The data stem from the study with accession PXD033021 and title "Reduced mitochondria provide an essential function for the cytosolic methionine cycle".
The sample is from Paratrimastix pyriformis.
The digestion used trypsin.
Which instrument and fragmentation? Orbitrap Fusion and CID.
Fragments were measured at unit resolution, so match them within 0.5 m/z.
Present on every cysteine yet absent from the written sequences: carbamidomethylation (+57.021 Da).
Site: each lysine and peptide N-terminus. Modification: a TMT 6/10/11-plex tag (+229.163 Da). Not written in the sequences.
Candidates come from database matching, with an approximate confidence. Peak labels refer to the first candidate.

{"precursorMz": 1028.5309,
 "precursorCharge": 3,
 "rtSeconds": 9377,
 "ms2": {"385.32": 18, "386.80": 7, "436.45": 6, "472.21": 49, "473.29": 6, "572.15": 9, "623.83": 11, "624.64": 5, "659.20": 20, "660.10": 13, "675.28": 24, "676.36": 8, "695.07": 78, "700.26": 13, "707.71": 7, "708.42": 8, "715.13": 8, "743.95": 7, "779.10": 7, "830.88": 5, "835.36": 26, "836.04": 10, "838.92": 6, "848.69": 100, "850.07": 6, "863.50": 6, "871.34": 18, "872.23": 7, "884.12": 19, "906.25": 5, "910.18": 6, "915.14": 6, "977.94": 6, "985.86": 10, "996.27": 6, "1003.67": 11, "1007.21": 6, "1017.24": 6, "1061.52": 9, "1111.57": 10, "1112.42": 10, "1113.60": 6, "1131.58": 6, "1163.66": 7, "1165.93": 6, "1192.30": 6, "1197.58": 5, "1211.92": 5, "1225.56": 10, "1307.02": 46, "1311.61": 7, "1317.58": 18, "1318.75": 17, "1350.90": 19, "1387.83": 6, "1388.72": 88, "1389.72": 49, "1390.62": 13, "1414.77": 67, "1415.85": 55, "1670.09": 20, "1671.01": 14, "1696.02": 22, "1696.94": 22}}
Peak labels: 385.32 = y3, 472.21 = y4, 623.83 = b10++, 659.20 = y11++ or b11++, 675.28 = b5, 676.36 = b5 13C, 695.07 = b12++, 700.26 = y6, 779.10 = b14++, 835.36 = b15++, 848.69 = y15++, 863.50 = y7, 871.34 = b7, 872.23 = b7 13C, 884.12 = y16++ or b16++, 1061.52 = b19++, 1131.58 = b9, 1307.02 = b23++, 1317.58 = b11 or y11, 1388.72 = b12, 1389.72 = b12 13C, 1414.77 = y12, 1415.85 = y12 13C, 1696.02 = y15, 1696.94 = y15 13C
Assignment: AGDMAPVMEDAAPALPINQVYDISPIR (confidence 0.90)
Mods: only the fixed ones
Molecular formula: C133[13C]4H220N33[15N]O42S2
Monoisotopic mass: 3082.5670 Da
Explained intensity: 71%
Cleavages seen: 12 of 26
Measured neutral mass: 3082.571 Da
Residues the ladder does not order: A1-A5, P6-V7, M8-E9, P13-A14, P16-Q19, D22-I23, P25-R27